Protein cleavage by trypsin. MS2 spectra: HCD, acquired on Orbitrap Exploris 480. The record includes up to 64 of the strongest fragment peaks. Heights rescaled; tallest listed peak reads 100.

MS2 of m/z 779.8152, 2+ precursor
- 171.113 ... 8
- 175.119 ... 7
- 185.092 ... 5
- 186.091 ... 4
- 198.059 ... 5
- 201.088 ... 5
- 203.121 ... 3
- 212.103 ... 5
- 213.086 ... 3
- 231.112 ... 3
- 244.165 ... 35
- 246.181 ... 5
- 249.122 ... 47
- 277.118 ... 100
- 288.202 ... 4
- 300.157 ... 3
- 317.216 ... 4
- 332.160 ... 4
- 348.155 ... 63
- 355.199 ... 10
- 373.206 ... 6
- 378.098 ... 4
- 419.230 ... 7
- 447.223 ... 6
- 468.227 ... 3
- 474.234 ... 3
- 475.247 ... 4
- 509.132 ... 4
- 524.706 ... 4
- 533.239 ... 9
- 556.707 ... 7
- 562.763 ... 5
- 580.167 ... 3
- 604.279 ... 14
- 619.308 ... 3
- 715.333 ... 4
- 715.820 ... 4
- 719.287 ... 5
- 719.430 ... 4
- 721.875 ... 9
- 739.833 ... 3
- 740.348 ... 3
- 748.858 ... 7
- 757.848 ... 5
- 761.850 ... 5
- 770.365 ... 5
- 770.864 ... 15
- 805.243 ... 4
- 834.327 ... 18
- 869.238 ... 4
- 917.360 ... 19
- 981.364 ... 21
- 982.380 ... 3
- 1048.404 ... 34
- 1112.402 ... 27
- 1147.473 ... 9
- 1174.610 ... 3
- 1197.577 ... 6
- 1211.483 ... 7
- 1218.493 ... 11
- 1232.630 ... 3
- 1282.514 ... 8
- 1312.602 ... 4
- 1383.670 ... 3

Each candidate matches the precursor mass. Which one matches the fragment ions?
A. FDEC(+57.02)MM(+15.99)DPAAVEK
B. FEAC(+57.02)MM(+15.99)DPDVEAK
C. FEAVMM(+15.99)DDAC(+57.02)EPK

Select C (FEAVMM(+15.99)DDAC(+57.02)EPK). Match counts for b and y ions: 0 for A, 4 for B and 13 for C.

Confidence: very strong, 99%
Labelled peaks:
- b2+, 277.118
- b3+, 348.155
- a2+, 249.122
- y2+, 244.165
- y9-CH4SO+, 1048.404
- y9+, 1112.402
- y8+, 981.364
- y8-CH4SO+, 917.360
- y7+, 834.327
- y5+, 604.279
- y3-H2O+, 355.199
- y4+, 533.239
- y10-CH4SO+, 1147.473
- internal AV, 171.113
- y11+, 1282.514
- y9++, 556.707
- a4+, 419.230
- y10+, 1211.483
- b4+, 447.223
- y3+, 373.206
- internal EA, 201.088
- internal MM(+15.99)DD, 509.132
- internal M(+15.99)DD, 378.098
- y9-CH4SO++, 524.706
- internal EAV, 300.157